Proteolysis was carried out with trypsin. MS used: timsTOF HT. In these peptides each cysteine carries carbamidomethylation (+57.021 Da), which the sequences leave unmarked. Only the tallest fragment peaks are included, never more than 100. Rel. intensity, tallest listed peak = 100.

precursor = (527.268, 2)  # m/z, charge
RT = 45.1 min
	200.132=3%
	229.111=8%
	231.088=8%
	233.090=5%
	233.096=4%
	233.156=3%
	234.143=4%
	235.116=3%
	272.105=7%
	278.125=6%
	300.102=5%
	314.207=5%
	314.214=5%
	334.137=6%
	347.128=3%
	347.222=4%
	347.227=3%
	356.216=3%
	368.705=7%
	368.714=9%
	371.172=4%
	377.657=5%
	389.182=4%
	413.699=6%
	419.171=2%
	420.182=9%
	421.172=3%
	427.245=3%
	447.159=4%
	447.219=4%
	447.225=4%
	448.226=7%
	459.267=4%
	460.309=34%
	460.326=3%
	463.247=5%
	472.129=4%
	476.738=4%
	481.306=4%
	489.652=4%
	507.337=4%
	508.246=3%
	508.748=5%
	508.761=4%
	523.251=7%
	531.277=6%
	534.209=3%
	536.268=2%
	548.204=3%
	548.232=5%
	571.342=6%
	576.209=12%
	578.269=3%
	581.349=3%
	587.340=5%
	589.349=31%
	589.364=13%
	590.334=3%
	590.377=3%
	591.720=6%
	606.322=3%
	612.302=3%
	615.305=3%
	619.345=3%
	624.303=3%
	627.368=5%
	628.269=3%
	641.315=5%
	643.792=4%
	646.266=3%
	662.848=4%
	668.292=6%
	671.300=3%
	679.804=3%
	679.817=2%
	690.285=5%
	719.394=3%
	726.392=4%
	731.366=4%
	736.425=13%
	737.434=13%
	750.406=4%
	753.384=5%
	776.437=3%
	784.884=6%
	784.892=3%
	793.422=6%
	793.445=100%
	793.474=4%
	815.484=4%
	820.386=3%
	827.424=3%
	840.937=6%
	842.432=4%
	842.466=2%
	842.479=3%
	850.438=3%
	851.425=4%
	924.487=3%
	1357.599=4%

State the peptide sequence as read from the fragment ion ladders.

The precursor has m/z 527.268 and charge 2+, which gives a neutral mass of 1052.521 Da.

Here is the y series, read from the C-terminus and starting from water plus a proton (19.018):
y2 234.143: +215.125 = possibly K + S (order not shown)
y3 347.227: +113.084 = L/I
y4 460.309: +113.082 = L/I
y5 589.349: +129.040 = E
y6 736.425: +147.076 = F
y7 793.445: +57.020 = G
y8 924.487: +131.042 = M
Subtract the last y ion from the whole peptide (MH+): 129.04 = E

Partial sequence: EMGFELL<gap 215.125>. Leu and Ile weigh the same, so both are written L.

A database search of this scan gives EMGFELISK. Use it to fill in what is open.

SK weighs 215.127, for the gap of 215.125.
Peptide mass: 1052.521 Da (calculated).

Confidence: high
What each peak is: {"233.10": "a2", "234.14": "y2", "300.10": "b3-H2O", "314.21": "internal LIS", "334.14": "internal GFE", "347.23": "y3", "356.22": "internal ELI", "368.71": "y6^2+", "447.22": "internal GFEL", "460.31": "y4", "571.34": "y5-H2O", "576.21": "b5-H2O", "589.35": "y5", "719.39": "y6-NH3", "736.43": "y6", "793.45": "y7", "820.39": "b7", "924.49": "y8"}